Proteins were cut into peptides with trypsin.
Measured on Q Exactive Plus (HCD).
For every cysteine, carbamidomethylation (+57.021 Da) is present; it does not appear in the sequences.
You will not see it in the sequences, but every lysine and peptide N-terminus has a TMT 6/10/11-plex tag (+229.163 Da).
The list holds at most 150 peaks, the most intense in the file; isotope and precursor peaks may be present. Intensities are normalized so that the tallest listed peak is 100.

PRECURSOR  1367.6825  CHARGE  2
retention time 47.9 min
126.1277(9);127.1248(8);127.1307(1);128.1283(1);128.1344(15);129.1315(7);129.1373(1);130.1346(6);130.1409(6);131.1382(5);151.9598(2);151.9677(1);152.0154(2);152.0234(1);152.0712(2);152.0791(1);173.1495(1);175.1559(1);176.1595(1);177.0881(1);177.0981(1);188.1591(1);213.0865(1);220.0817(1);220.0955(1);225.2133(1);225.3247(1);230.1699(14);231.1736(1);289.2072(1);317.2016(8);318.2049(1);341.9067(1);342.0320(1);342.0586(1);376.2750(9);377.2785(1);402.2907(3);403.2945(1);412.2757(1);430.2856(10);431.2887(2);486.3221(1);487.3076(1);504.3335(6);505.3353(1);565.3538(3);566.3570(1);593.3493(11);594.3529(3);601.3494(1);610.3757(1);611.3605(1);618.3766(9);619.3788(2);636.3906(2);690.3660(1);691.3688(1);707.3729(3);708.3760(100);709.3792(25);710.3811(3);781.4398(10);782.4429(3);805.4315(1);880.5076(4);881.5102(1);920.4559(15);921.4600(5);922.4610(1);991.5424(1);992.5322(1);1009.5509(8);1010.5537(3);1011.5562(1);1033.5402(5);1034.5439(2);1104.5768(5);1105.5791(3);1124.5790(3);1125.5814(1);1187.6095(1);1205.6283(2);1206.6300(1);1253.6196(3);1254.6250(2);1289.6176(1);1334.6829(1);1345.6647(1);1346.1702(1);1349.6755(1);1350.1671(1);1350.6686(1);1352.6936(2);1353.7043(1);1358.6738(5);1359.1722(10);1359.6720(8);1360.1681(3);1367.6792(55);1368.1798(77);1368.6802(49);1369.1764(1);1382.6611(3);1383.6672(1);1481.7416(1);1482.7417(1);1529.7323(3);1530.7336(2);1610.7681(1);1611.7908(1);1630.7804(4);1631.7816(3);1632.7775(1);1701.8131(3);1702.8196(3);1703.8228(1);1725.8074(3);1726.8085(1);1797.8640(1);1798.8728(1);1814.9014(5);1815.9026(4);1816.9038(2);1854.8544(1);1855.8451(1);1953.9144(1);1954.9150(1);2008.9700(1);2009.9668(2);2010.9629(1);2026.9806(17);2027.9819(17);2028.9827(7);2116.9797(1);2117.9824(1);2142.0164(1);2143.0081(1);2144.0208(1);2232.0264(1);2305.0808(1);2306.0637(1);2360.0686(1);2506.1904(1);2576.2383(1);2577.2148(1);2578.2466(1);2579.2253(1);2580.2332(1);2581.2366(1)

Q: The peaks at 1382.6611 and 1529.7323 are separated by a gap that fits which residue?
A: Gap: 147.0712 | Match: phenylalanine (F) | Residue mass: 147.0684

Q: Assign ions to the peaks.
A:
y1: 376.2750
y2: 504.3335
y3: 618.3766
y4: 781.4398
y5: 880.5076
y6: 1009.5509
y7: 1124.5790
y8: 1253.6196
y9: 1382.6611
y10: 1529.7323
y11: 1630.7804
y12: 1701.8131
y13: 1814.9014
y15: 2026.9806
y16: 2142.0164
y17: 2305.0808
b1: 317.2016
b2: 430.2856
b3: 593.3493
b4: 708.3760
b5: 805.4315
b6: 920.4559
b7: 1033.5402
b8: 1104.5768
b9: 1205.6283
b10: 1352.6936
b11: 1481.7416
b12: 1610.7681
b13: 1725.8074
b14: 1854.8544
b15: 1953.9144
b16: 2116.9797
y2-18: 486.3221
y2-17: 487.3076
y3-17: 601.3494
y6-18: 991.5424
y6-17: 992.5322
y13-17: 1797.8640
y15-18: 2008.9700
y15-17: 2009.9668
b2-18: 412.2757
b4-18: 690.3660
b9-18: 1187.6095
b10-18: 1334.6829
a1: 289.2072
a2: 402.2907
a3: 565.3538
p-18^2+: 1358.6738
p-17^2+: 1359.1722
p^2+: 1367.6792
int(DP): 213.0865
intact tag: 230.1699
tag reporter: 126.1277
tag reporter: 127.1248
tag reporter: 127.1307
tag reporter: 128.1283
tag reporter: 128.1344
tag reporter: 129.1315
tag reporter: 129.1373
tag reporter: 130.1346
tag reporter: 130.1409
tag reporter: 131.1382
intact tag iso1: 231.1736
b1 iso1: 318.2049
y1 iso1: 377.2785
a2 iso1: 403.2945
b2 iso1: 431.2887
y2 iso1: 505.3353
a3 iso1: 566.3570
b3 iso1: 594.3529
y3 iso1: 619.3788
b4-18 iso1: 691.3688
b4 iso1: 709.3792
b4 iso2: 710.3811
y4 iso1: 782.4429
y5 iso1: 881.5102
b6 iso1: 921.4600
b6 iso2: 922.4610
y6 iso1: 1010.5537
y6 iso2: 1011.5562
b7 iso1: 1034.5439
b8 iso1: 1105.5791
y7 iso1: 1125.5814
b9 iso1: 1206.6300
y8 iso1: 1254.6250
b10 iso1: 1353.7043
p-17^2+ iso1: 1359.6720
p-17^2+ iso2: 1360.1681
p^2+ iso1: 1368.1798
p^2+ iso2: 1368.6802
p^2+ iso3: 1369.1764
y9 iso1: 1383.6672
b11 iso1: 1482.7417
y10 iso1: 1530.7336
y11 iso1: 1631.7816
y11 iso2: 1632.7775
y12 iso1: 1702.8196
y12 iso2: 1703.8228
b13 iso1: 1726.8085
y13-17 iso1: 1798.8728
y13 iso1: 1815.9026
y13 iso2: 1816.9038
b14 iso1: 1855.8451
b15 iso1: 1954.9150
y15-17 iso1: 2010.9629
y15 iso1: 2027.9819
y15 iso2: 2028.9827
b16 iso1: 2117.9824
y16 iso1: 2143.0081
y16 iso2: 2144.0208

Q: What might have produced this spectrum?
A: SLYDPDLATFEEDEVYNQK (prob. 99%)

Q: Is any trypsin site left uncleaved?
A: None were missed.

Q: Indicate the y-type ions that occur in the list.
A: y1, y2, y3, y4, y5, y6, y7, y8, y9, y10, y11, y12, y13, y15, y16 and y17.

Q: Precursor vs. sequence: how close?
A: +2.8 ppm, based on a calculated m/z of 1367.6786.

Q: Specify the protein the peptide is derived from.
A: Argininosuccinate synthase (argG, A0A6P1ZFM9), residues 360 to 378.